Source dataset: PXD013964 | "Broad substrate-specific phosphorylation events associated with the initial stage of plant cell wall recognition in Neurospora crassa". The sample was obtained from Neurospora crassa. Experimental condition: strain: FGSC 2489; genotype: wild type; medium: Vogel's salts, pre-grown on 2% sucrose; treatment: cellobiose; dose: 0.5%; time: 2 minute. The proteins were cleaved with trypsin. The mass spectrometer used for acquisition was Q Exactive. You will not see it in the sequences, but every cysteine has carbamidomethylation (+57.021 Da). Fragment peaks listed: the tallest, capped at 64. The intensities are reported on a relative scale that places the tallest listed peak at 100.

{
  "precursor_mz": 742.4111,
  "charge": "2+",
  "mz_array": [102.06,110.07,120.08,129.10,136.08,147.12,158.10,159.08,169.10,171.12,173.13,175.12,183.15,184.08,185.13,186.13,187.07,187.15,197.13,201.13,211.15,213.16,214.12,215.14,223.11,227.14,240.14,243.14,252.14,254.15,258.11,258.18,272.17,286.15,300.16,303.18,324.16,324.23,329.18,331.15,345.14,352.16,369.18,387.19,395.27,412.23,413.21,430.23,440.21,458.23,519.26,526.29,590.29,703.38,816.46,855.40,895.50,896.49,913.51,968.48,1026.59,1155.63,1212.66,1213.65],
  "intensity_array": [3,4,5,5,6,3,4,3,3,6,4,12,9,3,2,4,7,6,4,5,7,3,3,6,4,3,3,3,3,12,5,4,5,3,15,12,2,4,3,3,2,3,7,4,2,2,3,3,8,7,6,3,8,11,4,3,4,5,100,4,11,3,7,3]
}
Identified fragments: 303.18: y2 +QR | 519.26: y4 +SE | 590.29: y5 +A | 703.38: y6 +L | 816.46: y7 +I | 913.51: y8 +P | 1026.59: y9 +I | 1155.63: y10 +E | 1212.66: y11 +G | 329.18: b4 | 458.23: b5 +E | 286.15: y2-NH3 | 895.50: y8-H2O | 896.49: y8-NH3 | 254.15: b3-H2O | 440.21: b5-H2O | 430.23: a5 | 258.11: internal EQ | 300.16: internal LGE | 324.23: internal IPI | 387.19: internal SLGE
Likeliest peptide: ASLGEIPILASEQR - 0.99
Mods: none | Precursor error: +2.3 ppm | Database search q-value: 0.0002 | Organism: Neurospora crassa | Order taken from the database: A1-L3, S11-E12, Q13-R14